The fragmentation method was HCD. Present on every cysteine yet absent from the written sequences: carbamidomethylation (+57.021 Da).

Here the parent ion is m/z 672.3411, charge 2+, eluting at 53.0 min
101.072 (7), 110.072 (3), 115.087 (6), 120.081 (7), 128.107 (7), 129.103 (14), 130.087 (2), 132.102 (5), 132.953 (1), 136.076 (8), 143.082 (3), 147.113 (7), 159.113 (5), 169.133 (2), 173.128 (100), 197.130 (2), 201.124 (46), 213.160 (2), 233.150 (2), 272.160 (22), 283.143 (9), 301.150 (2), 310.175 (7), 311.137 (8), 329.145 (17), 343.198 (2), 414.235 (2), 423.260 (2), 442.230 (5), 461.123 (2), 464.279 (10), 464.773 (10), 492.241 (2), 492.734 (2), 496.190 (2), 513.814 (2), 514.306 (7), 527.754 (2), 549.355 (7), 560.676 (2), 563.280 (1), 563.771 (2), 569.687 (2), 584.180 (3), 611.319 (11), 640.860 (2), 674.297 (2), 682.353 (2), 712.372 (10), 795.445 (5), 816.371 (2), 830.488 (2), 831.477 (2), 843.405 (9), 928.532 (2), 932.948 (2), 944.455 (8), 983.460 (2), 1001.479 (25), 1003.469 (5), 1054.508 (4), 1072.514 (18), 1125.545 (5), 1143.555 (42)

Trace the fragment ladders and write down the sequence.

Taking the precursor at m/z 672.3411 with its charge of 2+, we get a neutral mass of 1342.668 Da.

y ions in order from the C-terminus, measured from water plus a proton (19.018):
y1 147.113: +128.095 = K
y2 310.175: +163.062 = Y
y3 423.260: +113.085 = L/I
y5 611.319: +188.059 = possibly G + M
y6 712.372: +101.053 = T
y7 843.405: +131.033 = M
y8 944.455: +101.050 = T
y9 1001.479: +57.024 = G
y10 1072.514: +71.035 = A
y11 1143.555: +71.041 = A
Spacing between the final y ion and MH+: 200.12 = possibly L/I + S, or T + V

With a proton (1.007) as the starting point, the b ladder from the N-terminus reads:
b2 201.124: +200.117 = possibly L/I + S, or T + V
b3 272.160: +71.036 = A
b4 343.198: +71.038 = A

Partial sequence: [200.117 Da]AAGTMT[188.059 Da]LYK. L stands for leucine or isoleucine, which have the same mass.

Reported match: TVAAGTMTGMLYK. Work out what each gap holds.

200.117 Da is TV, whose residues add up to 200.116.
188.059 Da is GM, whose residues add up to 188.062.
The peptide's calculated mass is 1342.662 Da.

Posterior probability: 0.99
Ion assignments: 147.113 y1 | 310.175 y2 | 423.260 y3 | 611.319 y5 | 712.372 y6 | 843.405 y7 | 944.455 y8 | 1001.479 y9 | 1072.514 y10 | 1143.555 y11 | 201.124 b2 | 272.160 b3 | 343.198 b4 | 129.103 y1-H2O | 130.087 y1-NH3 | 983.460 y9-H2O | 492.241 y9-H2O++ | 492.734 y9-NH3++ | 1054.508 y10-H2O | 527.754 y10-H2O++ | 1125.545 y11-H2O | 563.280 y11-H2O++ | 563.771 y11-NH3++ | 173.128 a2 | 115.087 internal AA-CO | 143.082 internal AA | 301.150 internal AAGT | 136.076 immonium Y